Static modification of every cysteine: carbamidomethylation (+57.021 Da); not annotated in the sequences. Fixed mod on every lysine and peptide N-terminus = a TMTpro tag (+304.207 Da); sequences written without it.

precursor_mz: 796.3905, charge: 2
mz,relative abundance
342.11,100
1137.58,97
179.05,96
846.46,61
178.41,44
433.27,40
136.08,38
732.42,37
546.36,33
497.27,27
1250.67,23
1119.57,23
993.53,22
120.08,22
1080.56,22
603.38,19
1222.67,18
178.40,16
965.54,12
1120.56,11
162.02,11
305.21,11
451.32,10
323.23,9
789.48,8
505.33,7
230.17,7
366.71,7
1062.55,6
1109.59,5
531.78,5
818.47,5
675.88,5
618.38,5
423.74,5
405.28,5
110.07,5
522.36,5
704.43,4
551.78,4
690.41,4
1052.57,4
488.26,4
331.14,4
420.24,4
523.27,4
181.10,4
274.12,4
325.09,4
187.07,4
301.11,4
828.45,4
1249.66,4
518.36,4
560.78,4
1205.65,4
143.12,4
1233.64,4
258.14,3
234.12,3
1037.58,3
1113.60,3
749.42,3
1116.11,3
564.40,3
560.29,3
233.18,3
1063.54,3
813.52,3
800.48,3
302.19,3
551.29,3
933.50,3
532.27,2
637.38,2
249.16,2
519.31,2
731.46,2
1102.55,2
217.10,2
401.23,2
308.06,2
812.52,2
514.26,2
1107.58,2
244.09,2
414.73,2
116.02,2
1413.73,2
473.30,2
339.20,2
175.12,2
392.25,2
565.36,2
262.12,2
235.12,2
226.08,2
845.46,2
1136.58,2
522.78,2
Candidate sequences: {"QLGENFSGIYC": "secure"}
Formula: C64[13C]7H107N15[15N]2O22S
Monoisotopic mass: 1590.7673 Da
Precursor error: -0.5 ppm
Cleavages seen: 10 of 10
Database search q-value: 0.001
Protein match: Acylamino-acid-releasing enzyme (APEH, P13798)
Location: 351-361
Organism: Homo sapiens
Neutral mass: 1590.766 Da
Termini: one end was not made by the enzyme
Peaks accounted for: 179.05 = y1; 342.11 = y2; 433.27 = b1; 546.36 = b2; 603.38 = b3; 732.42 = b4; 846.46 = b5; 993.53 = b6; 1080.56 = b7; 1137.58 = b8; 1250.67 = b9; 1413.73 = b10; 828.45 = b5-18; 1062.55 = b7-18; 1063.54 = b7-17; 1119.57 = b8-18; 1120.56 = b8-17; 1233.64 = b9-17; 405.28 = a1; 518.36 = a2; 704.43 = a4; 818.47 = a5; 965.54 = a6; 1052.57 = a7; 1109.59 = a8; 1222.67 = a9; 187.07 = int GE; 226.08 = int EN-18; 234.12 = int NF-28; 244.09 = int EN; 258.14 = int SGI; 262.12 = int NF; 301.11 = int GEN; 120.08 = imm. F; 136.08 = imm. Y; 305.21 = whole tag

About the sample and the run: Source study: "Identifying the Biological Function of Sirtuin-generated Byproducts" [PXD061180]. The material is from Homo sapiens. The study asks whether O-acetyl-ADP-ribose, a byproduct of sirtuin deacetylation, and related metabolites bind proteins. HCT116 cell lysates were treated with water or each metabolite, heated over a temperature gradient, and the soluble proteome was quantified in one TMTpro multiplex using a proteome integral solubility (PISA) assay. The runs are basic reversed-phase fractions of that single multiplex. Digestion enzyme: trypsin. The fragmentation method was HCD, and the measurements were made on Orbitrap Fusion Lumos.